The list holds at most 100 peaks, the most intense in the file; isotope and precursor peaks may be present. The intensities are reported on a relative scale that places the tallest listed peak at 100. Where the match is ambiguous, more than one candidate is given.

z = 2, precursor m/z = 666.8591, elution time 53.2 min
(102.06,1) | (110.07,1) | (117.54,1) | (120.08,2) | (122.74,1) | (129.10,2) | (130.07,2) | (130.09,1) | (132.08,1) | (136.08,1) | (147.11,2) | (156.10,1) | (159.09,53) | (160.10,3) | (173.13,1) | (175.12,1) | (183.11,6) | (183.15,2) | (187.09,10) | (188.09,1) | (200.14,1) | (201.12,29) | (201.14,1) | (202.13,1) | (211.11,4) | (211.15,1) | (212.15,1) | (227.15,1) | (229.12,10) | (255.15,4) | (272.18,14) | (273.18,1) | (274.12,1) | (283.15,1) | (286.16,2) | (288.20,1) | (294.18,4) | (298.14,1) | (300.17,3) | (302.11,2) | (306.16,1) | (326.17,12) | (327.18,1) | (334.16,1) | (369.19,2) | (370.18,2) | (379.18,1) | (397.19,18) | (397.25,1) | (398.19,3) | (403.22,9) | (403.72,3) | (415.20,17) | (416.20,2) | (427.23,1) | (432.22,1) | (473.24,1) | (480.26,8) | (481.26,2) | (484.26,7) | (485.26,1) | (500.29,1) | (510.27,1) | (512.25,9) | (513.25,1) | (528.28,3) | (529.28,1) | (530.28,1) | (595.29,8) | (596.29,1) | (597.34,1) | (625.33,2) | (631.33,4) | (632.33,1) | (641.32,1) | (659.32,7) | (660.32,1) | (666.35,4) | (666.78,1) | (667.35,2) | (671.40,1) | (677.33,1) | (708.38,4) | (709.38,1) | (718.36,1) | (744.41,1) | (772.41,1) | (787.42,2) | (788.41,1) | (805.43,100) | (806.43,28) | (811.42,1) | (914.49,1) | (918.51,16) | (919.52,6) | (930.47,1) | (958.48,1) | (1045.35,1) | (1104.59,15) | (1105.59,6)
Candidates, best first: {"EVWLPLDWFK": "99%"}
PTMs: none
Calculated mass: 1331.6914 Da
Share of listed intensity explained: 85%
Bond coverage: 8 of 9
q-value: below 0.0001
Organism: Nitratidesulfovibrio vulgaris
Marked peaks: 102.06 is a1+, 120.08 is immonium F, 129.10 is y1-H2O+, 130.09 is y1-NH3+, 147.11 is y1+, 159.09 is immonium W, 160.10 is immonium W isotope, 183.15 is LP-CO internal, 201.12 is a2+, 202.13 is a2+ isotope, 211.11 is b2-H2O+, 211.15 is LP internal, 229.12 is b2+, 272.18 is WL-CO internal, 273.18 is WL-CO internal isotope, 286.16 is VW internal, 294.18 is y2+, 300.17 is WL internal, 302.11 is DW internal, 306.16 is WF-CO internal, 326.17 is PLD internal, 327.18 is PLD internal isotope, 334.16 is WF internal, 397.19 is b3-H2O+, 398.19 is b3-H2O+ isotope, 403.22 is y6++, 403.72 is y6++ isotope, 415.20 is b3+, 416.20 is b3+ isotope, 480.26 is y3+, 481.26 is y3+ isotope, 500.29 is a4+, 510.27 is b4-H2O+, 512.25 is PLDW internal, 513.25 is PLDW internal isotope, 528.28 is b4+, 595.29 is y4+, 596.29 is y4+ isotope, 597.34 is a5+, 625.33 is b5+, 659.32 is PLDWF internal, 660.32 is PLDWF internal isotope, 708.38 is y5+, 709.38 is y5+ isotope, 787.42 is y6-H2O+, 805.43 is y6+, 806.43 is y6+ isotope, 918.51 is y7+, 919.52 is y7+ isotope, 1104.59 is y8+, 1105.59 is y8+ isotope

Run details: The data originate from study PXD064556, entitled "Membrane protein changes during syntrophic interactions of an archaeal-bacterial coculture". Species in the dataset: Nitratidesulfovibrio vulgaris str. Hildenborough and Methanococcus maripaludis S2. Conditions of this sample: material: whole cells; medium: CCMA medium, anaerobic, 37 °C; time: stationary phase. Digestion of the proteins employed trypsin. For these measurements the instrument was Orbitrap Exploris 480 and fragmentation was done by HCD.